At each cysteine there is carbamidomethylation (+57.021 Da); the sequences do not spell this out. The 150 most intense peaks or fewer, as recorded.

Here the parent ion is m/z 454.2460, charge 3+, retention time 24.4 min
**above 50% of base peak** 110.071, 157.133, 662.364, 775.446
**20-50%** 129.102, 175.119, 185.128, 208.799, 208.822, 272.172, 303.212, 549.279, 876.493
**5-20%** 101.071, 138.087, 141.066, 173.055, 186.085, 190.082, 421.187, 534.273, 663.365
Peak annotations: y2 at 303.21, y4 at 549.28, y5 at 662.36, y6 at 775.45, y7 at 876.49, b2 at 185.13, y1-H2O at 129.10, a2 at 157.13, internal DG at 173.06, internal GQ at 186.09, imm Q at 101.07, y5 M+1 at 663.37
Candidate: LADGQTLLMDRK
Posterior probability: 99%
Molecular formula: C57H101N17O19S | Calculated mass: 1359.7180 Da | Precursor error: -1.4 ppm | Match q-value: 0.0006 | Precursor neutral mass: 1359.716 Da | Order not shown by the fragments: L1-A2, D3-Q5, M9-D10, R11-K12

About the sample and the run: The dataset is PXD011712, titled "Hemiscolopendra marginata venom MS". The biological source of the sample is Hemiscolopendra marginata. The digestion used trypsin. Measured on Q Exactive.